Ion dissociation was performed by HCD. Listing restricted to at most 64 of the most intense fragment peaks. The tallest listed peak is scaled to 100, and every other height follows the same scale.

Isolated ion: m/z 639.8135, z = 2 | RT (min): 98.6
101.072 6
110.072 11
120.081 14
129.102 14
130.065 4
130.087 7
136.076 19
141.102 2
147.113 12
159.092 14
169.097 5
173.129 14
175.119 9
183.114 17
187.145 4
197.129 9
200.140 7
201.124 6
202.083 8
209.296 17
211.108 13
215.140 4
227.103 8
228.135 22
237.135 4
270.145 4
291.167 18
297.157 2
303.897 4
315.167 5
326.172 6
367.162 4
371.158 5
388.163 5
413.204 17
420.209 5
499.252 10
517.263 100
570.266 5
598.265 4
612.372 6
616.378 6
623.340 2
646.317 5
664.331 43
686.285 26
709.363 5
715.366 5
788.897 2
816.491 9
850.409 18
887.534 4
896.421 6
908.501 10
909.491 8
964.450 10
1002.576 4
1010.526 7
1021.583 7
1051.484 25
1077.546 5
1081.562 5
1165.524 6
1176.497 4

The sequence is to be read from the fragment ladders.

The precursor is at m/z 639.8135, its charge is 2+, and its neutral mass is 1277.612 Da.

y ladder, starting at 19.018 for water plus a proton, read from the C-terminus:
y1 147.113: +128.095 = K
y3 291.167: +144.054 = a mass that would fit G + S
y4 420.209: +129.042 = E
y5 517.263: +97.054 = P
y6 664.331: +147.068 = F
y7 850.409: +186.078 = W
y8 964.450: +114.041 = N
y9 1051.484: +87.034 = S
y10 1165.524: +114.040 = N
Between the last y ion and the whole peptide (MH+): 113.10 = L/I

We read the b series from the N-terminus, starting from a proton (1.007):
b2 228.135: +227.128 = a mass that would fit A + R, or L/I + N, or Q + V
b3 315.167: +87.032 = S

From these steps alone: LNSNWFPE(144.054 Da)K. L stands for leucine or isoleucine, which have the same mass.

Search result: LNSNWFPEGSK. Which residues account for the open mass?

The gap of 144.054 is GS, calculated 144.053.
Calculated mass 1277.604 Da; observed 1277.612 Da.

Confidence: near certain, 99%
Fragment assignments:
mz,ion
120.081,imm(F)
129.102,y1-H2O+
130.087,y1-NH3+
147.113,y1+
159.092,imm(W)
200.140,a2+
202.083,internal NS
211.108,b2-NH3+
227.103,internal PE
228.135,b2+
291.167,y3+
297.157,b3-H2O+
315.167,b3+
371.158,internal PEGS
388.163,internal SNW
420.209,y4+
499.252,y5-H2O+
517.263,y5+
598.265,b5-NH3+
646.317,y6-H2O+
664.331,y6+
850.409,y7+
964.450,y8+
1051.484,y9+
1165.524,y10+